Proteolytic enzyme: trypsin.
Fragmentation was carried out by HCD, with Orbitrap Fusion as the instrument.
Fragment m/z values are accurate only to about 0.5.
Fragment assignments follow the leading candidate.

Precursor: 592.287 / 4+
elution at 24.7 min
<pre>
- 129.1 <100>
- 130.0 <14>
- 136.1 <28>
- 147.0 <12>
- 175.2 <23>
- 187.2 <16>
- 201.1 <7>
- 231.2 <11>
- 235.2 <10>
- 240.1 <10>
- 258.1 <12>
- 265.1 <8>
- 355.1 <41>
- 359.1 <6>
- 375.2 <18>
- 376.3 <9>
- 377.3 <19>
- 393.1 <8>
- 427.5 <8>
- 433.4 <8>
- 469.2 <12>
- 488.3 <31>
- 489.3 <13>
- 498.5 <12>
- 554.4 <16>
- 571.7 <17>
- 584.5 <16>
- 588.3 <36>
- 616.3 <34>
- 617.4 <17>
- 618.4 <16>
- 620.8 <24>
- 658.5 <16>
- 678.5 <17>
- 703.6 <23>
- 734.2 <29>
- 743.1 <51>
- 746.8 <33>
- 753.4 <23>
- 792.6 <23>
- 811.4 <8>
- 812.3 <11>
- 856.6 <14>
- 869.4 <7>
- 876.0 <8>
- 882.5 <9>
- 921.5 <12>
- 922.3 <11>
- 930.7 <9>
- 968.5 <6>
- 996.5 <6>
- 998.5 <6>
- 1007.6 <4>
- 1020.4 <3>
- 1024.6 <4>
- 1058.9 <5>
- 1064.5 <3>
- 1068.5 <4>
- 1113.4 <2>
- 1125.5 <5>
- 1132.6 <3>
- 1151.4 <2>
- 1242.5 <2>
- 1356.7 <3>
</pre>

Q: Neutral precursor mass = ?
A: A neutral mass of 2365.119 Da follows from (m/z − 1.00728) × 4.

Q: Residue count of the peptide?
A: A total of 19 residues.

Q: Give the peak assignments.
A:
- y1 +R, 175.2
- y3 +SL, 375.2
- y4 +L, 488.3
- y5 +Q, 616.3
- y6 +H, 753.4
- y6^2, 377.3
- y9 +ENE, 1125.5
- y10^2 +D, 620.8
- y11^2 +D, 678.5
- y13^2 +VE, 792.6
- y14^2 +K, 856.6
- y17^3 +YSF, 703.6
- y18^3 +E, 746.8
- b2 +KE, 258.1
- b14^2, 876.0
- b14^3, 584.5
- y9-18^2, 554.4
- b2-18, 240.1
- a3, 393.1
- y12^2 or b12^2, 743.1
- y7 or b7, 882.5
- imm. Y, 136.1
- y4 iso1, 489.3
- y5 iso1, 617.4

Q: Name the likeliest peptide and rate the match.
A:
- KEYSFKVEDDENEHQLSLR, 0.99